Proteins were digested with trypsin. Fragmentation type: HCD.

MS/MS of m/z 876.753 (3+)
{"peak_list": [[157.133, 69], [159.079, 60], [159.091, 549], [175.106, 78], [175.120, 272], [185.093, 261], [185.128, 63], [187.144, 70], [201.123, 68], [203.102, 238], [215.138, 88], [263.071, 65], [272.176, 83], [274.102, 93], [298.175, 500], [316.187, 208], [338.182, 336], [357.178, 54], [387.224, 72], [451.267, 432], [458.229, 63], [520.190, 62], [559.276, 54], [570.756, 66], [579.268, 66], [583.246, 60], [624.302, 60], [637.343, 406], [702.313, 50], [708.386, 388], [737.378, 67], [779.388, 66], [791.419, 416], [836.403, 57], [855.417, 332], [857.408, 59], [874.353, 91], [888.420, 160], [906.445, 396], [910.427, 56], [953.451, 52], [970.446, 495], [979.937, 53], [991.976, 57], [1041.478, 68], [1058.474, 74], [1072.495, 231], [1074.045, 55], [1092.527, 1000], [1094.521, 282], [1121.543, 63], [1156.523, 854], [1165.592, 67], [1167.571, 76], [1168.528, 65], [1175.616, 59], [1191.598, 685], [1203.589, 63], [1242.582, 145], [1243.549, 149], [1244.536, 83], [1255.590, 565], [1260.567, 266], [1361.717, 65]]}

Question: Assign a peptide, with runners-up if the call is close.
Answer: {"TTLAGDTLDNSNGIVWDM(ox)AWLYR": "99%"}

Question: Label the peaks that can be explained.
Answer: {"y8-CH4SO": 1092.527, "y8": 1156.523, "y9-CH4SO": 1191.598, "y9": 1255.590, "immonium W": 159.091, "b3-H2O": 298.175, "y7": 970.446, "y3": 451.267, "y6-CH4SO": 791.419, "y4": 637.343, "y7-CH4SO": 906.445, "y5": 708.386, "y2": 338.182, "y6": 855.417, "y1": 175.120, "b13": 1260.567, "b2-H2O": 185.093, "b2": 203.102, "b3": 316.187, "b13-NH3": 1243.549, "GDT internal": 274.102, "TL internal": 215.138, "a2": 175.106, "b4": 387.224, "TL-CO internal": 187.144, "LA-CO internal": 157.133, "DM(ox) internal": 263.071, "LA internal": 185.128, "LAGD internal": 357.178, "b6": 559.276}

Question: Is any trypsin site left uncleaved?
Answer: None.

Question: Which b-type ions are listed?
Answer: b2, b3, b4, b6 and b13.

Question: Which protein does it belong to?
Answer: MltA-interacting protein (mipA, P0A908, Escherichia coli), residues 126 to 148.